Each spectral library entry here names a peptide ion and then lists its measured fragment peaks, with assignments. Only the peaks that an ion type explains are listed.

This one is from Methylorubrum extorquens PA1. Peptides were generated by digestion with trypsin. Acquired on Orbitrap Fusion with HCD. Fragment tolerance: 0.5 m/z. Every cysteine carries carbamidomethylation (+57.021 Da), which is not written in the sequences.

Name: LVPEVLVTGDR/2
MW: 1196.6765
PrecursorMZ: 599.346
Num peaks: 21
175.18 60 y1
185.12 281 a2
213.18 63 b2
272.09 22 y2-H2O
347.11 74 y3
439.21 62 b4
448.21 175 y4
484.31 123 y9-H2O++
493.39 999 y9++
538.43 28 b5
542.91 40 y10++
547.37 220 y5
548.40 32 y5 iso1
660.38 316 y6
661.42 45 y6 iso1
759.56 335 y7
760.38 89 y7 iso1
888.56 83 y8
889.43 31 y8 iso1
985.56 204 y9
986.46 87 y9 iso1
Estimated confidence: 99%

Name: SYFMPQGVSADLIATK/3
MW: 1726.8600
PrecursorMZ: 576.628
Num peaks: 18
120.17 309 imm. F
129.19 300 y1-H2O
136.19 229 imm. Y
223.15 912 a2
230.14 292 y2-H2O
251.07 449 b2
319.19 196 y3
398.23 999 b3
399.36 244 b3 iso1
525.84 245 b10-H2O++
529.16 360 b4
545.09 545 y5
600.45 519 y12++
660.37 486 y6
731.58 427 y7
811.47 307 b7
818.40 978 y8
974.77 311 y10
Estimated confidence: 99%

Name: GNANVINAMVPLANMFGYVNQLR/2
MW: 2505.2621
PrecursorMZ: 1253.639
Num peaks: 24
172.02 103 b2
175.08 173 y1
339.02 125 b4-H2O
340.13 133 b4-NH3
416.30 150 y3
428.19 143 a5
439.08 305 b5-NH3
456.16 445 b5
457.15 106 b5 iso1
530.51 164 y4
569.44 151 b6
666.41 182 b7-NH3
683.40 216 b7
737.59 223 b8-NH3
754.43 280 b8
868.46 298 b9-NH3
885.49 180 b9
967.70 260 b10-NH3
1127.48 140 y9
1241.77 144 y10
1522.95 999 y13
1523.94 994 y13 iso1
1937.87 100 y17
1938.98 112 y17 iso1
Estimated confidence: 99%

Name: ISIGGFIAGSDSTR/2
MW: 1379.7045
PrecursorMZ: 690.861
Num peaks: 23
120.21 98 imm. F
173.14 270 a2
175.08 100 y1
183.05 74 b2-H2O
201.17 398 b2
258.15 66 y2-H2O
347.15 169 y7++
363.13 126 y3
371.35 76 b4
478.39 84 y4
557.34 110 b6-H2O
565.21 72 y5
622.29 661 y6
623.27 98 y6 iso1
693.41 999 y7
694.34 140 y7 iso1
806.54 674 y8
807.67 176 y8 iso1
953.53 148 y9
1010.63 182 y10
1067.52 540 y11
1068.62 164 y11 iso1
1180.70 93 y12
Estimated confidence: 99%

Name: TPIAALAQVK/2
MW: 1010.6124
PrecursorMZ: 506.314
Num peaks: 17
129.11 257 y1-H2O
147.14 110 y1
171.18 319 a2
199.20 265 b2
246.19 156 y2
294.15 59 b3-H2O
312.24 184 b3
383.18 139 b4
445.23 203 y4
455.73 539 y9++
558.34 175 y5
629.47 508 y6
630.47 126 y6 iso1
700.54 999 y7
701.47 199 y7 iso1
813.58 408 y8
814.44 91 y8 iso1
Estimated confidence: 99%